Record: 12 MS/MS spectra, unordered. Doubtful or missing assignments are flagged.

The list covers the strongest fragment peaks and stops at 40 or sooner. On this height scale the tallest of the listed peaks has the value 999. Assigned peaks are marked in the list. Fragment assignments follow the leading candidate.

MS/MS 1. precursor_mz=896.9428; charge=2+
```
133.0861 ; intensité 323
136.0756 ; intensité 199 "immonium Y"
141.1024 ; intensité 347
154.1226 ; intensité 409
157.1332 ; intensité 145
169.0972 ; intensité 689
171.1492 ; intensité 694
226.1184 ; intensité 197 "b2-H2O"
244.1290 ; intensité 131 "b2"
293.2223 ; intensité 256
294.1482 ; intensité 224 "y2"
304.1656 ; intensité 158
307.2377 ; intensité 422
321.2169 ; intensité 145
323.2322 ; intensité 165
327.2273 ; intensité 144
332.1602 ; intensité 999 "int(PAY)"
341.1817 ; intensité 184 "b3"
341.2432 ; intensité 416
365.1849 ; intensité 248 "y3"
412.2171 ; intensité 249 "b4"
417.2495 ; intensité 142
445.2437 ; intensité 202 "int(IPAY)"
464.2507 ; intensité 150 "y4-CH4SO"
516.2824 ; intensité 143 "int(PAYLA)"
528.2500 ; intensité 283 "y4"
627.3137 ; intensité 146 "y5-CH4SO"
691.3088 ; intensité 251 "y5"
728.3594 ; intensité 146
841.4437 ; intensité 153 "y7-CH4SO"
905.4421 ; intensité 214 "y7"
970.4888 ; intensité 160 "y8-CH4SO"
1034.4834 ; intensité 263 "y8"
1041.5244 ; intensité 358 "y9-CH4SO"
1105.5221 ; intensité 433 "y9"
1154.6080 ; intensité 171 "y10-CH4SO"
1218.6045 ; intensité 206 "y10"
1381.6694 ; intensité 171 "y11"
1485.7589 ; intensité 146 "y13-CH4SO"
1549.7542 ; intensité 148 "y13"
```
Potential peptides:
1. [+43.0058]-SIPAYLAETLYYAM[+15.9949]K 85%
2. something unlisted 15%
Calculated mass: 1791.8753 Da
Bonds covered: 11 of 14
Taxon: Mus musculus
Order not shown by the fragments: S1-I2, T9-L10, M14-K15

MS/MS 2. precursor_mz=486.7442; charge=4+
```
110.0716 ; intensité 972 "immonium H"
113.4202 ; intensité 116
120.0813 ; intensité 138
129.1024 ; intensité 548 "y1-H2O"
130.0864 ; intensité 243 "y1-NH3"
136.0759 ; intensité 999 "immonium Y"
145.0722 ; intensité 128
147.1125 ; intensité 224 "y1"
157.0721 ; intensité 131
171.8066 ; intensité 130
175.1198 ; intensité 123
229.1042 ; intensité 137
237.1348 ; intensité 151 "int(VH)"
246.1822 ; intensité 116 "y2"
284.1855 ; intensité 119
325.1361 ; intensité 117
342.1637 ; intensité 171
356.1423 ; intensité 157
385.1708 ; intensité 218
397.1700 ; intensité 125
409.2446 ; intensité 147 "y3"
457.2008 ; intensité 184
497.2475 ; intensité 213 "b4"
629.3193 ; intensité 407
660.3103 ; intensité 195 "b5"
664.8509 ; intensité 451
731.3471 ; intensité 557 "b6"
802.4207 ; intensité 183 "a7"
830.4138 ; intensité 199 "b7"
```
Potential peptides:
1. [+43.0058]-ERPAYAVHGNM[+15.9949]LHYVK 70%
2. something unlisted 30%

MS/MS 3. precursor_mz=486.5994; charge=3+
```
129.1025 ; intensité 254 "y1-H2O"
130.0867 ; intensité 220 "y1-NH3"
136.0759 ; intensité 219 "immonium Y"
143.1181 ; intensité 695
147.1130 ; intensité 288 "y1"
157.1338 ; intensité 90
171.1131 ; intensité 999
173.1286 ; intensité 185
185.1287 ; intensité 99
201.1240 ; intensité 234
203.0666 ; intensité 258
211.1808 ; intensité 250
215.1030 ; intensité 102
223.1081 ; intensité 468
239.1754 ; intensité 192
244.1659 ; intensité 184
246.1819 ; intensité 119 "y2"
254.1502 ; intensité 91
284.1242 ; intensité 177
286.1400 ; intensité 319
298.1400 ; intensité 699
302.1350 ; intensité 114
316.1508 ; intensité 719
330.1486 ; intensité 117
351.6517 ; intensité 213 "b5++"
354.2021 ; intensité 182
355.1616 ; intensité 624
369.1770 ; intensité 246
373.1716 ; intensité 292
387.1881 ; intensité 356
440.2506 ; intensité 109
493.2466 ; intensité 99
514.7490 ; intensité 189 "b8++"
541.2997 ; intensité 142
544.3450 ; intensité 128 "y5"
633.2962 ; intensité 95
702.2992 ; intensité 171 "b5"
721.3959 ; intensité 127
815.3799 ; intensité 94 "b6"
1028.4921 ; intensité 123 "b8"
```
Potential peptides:
1. [+43.0058]-SHRYDLVNLAVK 40%
2. something unlisted 60%

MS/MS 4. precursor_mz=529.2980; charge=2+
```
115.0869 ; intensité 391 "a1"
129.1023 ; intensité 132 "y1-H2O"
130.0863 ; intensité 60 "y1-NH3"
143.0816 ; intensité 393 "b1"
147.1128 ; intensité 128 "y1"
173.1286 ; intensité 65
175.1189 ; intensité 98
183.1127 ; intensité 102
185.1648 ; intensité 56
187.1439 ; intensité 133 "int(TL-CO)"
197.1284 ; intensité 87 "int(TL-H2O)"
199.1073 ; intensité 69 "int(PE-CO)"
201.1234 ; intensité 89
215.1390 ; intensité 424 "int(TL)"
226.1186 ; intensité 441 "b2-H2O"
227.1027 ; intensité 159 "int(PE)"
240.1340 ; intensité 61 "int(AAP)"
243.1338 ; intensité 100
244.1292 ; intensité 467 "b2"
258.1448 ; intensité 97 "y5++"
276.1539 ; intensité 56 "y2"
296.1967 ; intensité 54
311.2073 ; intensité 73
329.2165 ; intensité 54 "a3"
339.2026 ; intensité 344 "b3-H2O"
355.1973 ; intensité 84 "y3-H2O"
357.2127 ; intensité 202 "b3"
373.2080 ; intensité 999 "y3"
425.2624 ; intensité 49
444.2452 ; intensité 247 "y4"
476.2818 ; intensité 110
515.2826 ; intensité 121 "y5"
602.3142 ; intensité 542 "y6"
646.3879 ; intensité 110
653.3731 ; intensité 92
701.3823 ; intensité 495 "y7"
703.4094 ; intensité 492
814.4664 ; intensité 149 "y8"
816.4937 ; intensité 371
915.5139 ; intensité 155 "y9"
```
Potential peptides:
1. [+43.0058]-VTLVSAAPEK 85%
2. something unlisted 15%
Calculated mass: 1056.5815 Da
Bonds covered: 9 of 9
Taxon: Mus musculus
Order not shown by the fragments: none

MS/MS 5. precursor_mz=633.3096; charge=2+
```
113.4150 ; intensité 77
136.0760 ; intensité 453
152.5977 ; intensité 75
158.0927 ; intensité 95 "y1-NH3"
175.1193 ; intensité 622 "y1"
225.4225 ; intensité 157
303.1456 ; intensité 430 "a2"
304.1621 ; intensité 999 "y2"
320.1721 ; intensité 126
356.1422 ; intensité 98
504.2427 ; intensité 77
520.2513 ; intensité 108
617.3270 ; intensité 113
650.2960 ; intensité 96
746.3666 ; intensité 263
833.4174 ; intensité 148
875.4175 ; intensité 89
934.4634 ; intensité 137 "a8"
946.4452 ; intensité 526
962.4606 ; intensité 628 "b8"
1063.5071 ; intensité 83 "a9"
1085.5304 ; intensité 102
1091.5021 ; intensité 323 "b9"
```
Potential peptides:
1. [+43.0058]-TWKSVTESER 15%
2. RFSYSRYMR 10%
3. something unlisted 75%
The fragments do not clearly separate these candidates.

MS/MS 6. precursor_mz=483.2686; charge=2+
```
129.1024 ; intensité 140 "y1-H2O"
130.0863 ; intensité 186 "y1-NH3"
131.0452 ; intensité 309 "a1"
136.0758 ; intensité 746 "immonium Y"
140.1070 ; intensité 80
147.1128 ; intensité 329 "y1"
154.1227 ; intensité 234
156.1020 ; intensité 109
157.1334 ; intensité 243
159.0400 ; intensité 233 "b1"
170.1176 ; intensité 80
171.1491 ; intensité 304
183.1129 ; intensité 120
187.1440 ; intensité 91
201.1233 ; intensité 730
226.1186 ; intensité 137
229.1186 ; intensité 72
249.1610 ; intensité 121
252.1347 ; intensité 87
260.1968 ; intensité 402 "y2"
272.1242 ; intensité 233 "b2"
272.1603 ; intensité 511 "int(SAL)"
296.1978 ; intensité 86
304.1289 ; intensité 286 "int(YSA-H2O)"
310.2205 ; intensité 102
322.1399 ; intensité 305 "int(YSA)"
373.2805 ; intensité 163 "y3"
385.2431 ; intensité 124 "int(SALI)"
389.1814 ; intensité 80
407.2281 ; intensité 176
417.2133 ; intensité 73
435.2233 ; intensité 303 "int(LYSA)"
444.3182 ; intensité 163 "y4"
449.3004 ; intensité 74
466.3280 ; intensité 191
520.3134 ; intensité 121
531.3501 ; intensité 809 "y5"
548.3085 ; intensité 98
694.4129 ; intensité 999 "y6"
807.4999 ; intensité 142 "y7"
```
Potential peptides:
1. [+43.0058]-DLYSALIK 90%
Calculated mass: 964.5229 Da
Bonds covered: 7 of 7
Taxon: Mus musculus
Order not shown by the fragments: none

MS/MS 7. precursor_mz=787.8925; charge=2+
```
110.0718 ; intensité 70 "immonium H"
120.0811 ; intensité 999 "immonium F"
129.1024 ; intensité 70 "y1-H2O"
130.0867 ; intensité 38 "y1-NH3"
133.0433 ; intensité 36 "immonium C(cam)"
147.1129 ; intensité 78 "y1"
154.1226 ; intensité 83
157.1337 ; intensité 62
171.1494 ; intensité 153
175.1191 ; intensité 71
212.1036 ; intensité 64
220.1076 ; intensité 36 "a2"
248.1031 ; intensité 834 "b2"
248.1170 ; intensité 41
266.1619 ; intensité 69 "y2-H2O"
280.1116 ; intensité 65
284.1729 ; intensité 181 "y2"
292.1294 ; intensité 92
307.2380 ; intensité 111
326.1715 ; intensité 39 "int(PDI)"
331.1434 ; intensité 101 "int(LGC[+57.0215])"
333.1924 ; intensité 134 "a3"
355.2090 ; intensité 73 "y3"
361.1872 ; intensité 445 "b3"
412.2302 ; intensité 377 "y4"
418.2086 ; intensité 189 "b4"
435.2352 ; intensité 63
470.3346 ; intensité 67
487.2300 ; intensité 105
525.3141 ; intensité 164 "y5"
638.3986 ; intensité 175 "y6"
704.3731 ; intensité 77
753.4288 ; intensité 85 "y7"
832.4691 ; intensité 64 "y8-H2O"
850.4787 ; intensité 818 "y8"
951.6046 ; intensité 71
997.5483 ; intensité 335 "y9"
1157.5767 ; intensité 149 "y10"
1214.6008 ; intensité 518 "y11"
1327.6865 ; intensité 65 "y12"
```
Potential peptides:
1. [+43.0058]-GFLGC[+57.0215]FPDIIGAHK 90%
Calculated mass: 1573.7711 Da
Bonds covered: 12 of 13
Taxon: Mus musculus
Order not shown by the fragments: G1-F2

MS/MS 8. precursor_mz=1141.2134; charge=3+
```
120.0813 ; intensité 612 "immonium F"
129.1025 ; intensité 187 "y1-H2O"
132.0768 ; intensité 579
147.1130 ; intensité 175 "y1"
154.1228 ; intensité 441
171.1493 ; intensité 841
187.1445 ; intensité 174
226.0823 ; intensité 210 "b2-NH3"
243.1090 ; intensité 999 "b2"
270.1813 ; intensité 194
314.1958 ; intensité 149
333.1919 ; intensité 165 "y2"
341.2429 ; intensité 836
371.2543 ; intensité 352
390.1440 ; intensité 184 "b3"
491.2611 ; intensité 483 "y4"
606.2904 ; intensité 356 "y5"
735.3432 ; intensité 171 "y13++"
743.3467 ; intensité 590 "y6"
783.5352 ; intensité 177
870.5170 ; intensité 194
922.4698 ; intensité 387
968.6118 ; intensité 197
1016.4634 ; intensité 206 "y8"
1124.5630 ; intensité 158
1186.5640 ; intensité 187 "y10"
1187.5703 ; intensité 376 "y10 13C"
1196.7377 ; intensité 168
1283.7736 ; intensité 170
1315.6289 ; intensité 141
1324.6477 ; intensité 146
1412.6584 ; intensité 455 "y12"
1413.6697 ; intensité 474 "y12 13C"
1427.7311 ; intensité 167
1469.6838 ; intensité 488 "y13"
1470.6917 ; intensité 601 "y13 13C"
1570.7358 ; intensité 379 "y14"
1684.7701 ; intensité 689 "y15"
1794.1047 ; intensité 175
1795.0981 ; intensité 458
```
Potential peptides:
1. NQM[+15.9949]NGTLTAVESFLTINTGPEGLC[+57.0215]IHDGTWK at M+1 85%
2. NQM[+15.9949]N[+0.9840]GTLTAVESFLTINTGPEGLC[+57.0215]IHDGTWK 5%
The 1 Da shift has two readings: isotope or deamidation.
Calculated mass: 3419.6126 Da
Bonds covered: 13 of 30
Taxon: Mus musculus
Order not shown by the fragments: N1-Q2, N4-I16, P20-E21, G22-L23, C24-I25, G28-T29

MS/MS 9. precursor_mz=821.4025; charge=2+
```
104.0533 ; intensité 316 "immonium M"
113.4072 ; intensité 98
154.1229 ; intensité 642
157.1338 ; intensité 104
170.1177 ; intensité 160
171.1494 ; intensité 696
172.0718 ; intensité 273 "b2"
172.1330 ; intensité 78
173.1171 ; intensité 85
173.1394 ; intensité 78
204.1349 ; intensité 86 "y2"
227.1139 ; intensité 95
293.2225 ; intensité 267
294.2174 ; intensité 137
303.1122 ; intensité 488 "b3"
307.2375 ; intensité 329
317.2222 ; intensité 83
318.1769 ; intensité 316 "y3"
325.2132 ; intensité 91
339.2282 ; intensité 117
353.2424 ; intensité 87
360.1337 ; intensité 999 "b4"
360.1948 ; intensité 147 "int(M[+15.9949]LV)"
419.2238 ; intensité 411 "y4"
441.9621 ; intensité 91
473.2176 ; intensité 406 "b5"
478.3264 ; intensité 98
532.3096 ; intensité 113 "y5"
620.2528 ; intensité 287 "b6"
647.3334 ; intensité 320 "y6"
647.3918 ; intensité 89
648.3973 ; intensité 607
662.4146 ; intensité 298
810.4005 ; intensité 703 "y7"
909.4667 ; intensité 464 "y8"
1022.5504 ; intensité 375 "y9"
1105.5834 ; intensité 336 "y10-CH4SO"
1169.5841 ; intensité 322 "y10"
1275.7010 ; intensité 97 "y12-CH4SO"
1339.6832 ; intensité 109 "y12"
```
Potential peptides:
1. [+43.0058]-GAMGIM[+15.9949]LVYDITNGK 90%
Calculated mass: 1640.7902 Da
Bonds covered: 12 of 14
Taxon: Mus musculus
Order not shown by the fragments: G1-A2, G14-K15

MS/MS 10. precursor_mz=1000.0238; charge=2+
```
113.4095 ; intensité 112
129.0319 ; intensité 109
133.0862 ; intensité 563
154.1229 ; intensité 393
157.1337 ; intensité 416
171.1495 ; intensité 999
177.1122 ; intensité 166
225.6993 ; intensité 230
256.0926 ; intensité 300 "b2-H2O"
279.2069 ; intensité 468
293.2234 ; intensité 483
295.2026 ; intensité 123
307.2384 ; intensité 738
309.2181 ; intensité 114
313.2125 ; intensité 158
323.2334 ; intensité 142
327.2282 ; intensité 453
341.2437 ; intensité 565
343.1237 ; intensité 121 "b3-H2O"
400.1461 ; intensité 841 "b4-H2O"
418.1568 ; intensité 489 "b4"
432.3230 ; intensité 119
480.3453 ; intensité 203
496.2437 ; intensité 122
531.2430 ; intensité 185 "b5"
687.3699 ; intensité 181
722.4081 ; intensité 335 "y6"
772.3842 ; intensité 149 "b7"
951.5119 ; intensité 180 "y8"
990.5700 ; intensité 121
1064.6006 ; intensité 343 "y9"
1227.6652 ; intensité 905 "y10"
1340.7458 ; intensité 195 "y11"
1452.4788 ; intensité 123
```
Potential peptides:
1. [+43.0058]-TESGLQIYLTQFESLVK 40%
2. something unlisted 60%

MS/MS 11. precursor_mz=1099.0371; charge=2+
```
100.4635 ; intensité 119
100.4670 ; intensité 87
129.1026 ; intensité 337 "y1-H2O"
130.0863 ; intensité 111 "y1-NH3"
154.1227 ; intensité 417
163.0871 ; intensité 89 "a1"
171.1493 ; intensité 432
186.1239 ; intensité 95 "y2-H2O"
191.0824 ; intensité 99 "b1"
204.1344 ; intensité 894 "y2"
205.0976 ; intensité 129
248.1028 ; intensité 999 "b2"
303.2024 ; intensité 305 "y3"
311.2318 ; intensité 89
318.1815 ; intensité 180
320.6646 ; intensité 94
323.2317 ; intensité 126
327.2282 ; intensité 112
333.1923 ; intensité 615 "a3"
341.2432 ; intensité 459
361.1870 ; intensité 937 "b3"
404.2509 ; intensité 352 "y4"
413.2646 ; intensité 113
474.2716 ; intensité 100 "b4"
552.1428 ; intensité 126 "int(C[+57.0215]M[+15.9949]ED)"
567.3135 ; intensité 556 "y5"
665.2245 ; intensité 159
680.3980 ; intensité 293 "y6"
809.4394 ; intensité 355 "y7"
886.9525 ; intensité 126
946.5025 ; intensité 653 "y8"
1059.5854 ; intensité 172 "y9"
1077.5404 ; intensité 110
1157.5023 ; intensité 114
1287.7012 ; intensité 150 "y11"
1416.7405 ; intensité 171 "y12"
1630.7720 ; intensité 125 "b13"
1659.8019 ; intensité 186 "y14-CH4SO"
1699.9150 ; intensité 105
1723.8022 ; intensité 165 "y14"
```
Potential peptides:
1. [+43.0058]-FGIIC[+57.0215]M[+15.9949]EDLIHEIYTVGK 80%
2. something unlisted 20%

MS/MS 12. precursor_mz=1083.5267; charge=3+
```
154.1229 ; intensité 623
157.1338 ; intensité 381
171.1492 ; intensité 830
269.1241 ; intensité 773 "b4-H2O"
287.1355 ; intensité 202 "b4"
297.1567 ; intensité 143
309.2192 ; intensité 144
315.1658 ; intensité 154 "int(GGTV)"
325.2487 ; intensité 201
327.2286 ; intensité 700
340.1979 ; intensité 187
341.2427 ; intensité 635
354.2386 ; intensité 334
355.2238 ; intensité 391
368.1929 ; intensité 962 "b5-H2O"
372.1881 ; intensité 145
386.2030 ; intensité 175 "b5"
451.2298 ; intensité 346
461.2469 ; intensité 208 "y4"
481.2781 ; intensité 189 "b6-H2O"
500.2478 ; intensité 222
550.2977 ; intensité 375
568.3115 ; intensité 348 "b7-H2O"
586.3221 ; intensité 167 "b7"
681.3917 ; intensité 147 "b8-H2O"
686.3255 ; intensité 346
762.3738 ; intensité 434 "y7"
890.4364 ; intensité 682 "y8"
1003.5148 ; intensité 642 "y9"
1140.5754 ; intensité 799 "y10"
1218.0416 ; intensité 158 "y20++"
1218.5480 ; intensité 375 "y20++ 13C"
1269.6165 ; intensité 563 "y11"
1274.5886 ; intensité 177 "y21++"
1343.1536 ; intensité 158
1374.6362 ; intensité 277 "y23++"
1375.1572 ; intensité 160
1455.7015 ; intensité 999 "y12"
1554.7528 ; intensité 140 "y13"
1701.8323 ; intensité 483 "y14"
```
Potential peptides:
1. AGGTVLSILDEM[+15.9949]ENVFVWEHLQTAEAQSR at M+2 85%
2. AGGTVLSILDEM[+15.9949]EN[+0.9840]VFVWEHLQTAEAQSR at M+1 15%
The 1 Da shift has two readings: isotope or deamidation.
Calculated mass: 3245.5663 Da
Bonds covered: 15 of 28
Taxon: Mus musculus
Order not shown by the fragments: A1-T4, D10-V15, T23-E25, A26-R29

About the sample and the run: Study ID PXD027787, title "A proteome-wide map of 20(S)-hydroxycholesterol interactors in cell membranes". Sample from Mus musculus. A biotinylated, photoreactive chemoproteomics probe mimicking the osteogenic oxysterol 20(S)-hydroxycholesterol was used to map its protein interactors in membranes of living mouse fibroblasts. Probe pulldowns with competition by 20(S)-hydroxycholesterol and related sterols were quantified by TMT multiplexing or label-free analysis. Sample details: strain: NIH3T3; material: cell lysate; extract: biotinylated 20(S)-hydroxycholesterol probe pulldown. The protease used was trypsin. Tandem mass spectra were obtained by HCD.